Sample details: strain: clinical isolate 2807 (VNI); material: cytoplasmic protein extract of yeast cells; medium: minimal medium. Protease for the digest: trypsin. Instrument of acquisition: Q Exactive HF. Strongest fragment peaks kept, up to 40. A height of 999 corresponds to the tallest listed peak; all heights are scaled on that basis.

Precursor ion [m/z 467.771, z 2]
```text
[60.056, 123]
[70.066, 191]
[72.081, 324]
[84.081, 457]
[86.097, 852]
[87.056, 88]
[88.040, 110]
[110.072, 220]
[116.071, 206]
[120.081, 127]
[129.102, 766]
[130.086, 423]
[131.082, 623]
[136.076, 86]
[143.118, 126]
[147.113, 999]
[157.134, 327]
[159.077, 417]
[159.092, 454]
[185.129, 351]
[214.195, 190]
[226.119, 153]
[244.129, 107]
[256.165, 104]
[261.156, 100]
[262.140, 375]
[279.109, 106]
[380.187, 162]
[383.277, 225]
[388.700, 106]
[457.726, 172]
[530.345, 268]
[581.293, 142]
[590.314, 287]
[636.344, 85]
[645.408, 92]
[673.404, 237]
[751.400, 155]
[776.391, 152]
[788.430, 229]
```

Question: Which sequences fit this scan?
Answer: RIIFE(me)DK
Confidence in the match: 90%

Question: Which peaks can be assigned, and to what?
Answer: 147.113 y1, 262.140 y2, 383.277 b3, 530.345 b4, 673.404 b5, 788.430 b6, 129.102 y1-H2O, 130.086 y1-NH3, 244.129 y2-H2O, 645.408 a5, 84.081 imm K-NH3, 86.097 imm L/I, 88.040 imm D, 120.081 imm F